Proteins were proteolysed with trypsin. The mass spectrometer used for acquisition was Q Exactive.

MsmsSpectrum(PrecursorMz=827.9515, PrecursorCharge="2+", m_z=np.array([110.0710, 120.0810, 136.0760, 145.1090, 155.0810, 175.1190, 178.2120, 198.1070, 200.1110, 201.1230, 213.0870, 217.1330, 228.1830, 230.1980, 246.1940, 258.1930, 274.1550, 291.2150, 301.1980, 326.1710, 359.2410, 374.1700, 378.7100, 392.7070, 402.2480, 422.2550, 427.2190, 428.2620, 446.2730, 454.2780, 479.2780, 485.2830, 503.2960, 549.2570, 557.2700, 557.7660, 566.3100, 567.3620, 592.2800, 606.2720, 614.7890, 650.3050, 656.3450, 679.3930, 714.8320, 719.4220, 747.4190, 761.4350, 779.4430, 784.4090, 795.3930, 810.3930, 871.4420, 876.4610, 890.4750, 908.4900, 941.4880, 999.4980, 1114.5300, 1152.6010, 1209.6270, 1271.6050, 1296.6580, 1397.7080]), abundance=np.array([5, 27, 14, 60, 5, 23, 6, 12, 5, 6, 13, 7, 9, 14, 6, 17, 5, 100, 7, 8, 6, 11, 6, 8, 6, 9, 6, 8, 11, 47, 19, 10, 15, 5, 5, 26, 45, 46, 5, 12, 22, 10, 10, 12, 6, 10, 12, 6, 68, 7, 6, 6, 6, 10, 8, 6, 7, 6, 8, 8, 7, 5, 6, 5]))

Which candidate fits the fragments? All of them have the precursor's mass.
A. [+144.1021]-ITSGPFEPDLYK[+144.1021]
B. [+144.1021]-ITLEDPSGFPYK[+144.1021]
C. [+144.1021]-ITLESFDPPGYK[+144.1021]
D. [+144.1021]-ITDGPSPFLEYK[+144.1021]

Answer: A ([+144.1021]-ITSGPFEPDLYK[+144.1021]). b and y ions matched to peaks: 15 for A, 7 for B, 7 for C and 6 for D.

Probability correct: 0.99
Peak assignments:
- 291.2150: y1 +K[+144.1021]
- 454.2780: y2 +Y
- 567.3620: y3 +L
- 779.4430: y5 +PD
- 908.4900: y6 +E
- 1152.6010: y8 +PF
- 1209.6270: y9 +G
- 1296.6580: y10 +S
- 1397.7080: y11 +T
- 258.1930: b1 +[+144.1021]-I
- 359.2410: b2 +T
- 446.2730: b3 +S
- 503.2960: b4 +G
- 747.4190: b6 +PF
- 876.4610: b7 +E
- 761.4350: y5-H2O
- 890.4750: y6-H2O
- 428.2620: b3-H2O
- 485.2830: b4-H2O
- 230.1980: a1
- 719.4220: a6
- 155.0810: int(GP)
- 213.0870: int(PD)
- 326.1710: int(PDL)
- 374.1700: int(PFE)
- 120.0810: imm F
- 136.0760: imm Y
- 145.1090: tag ion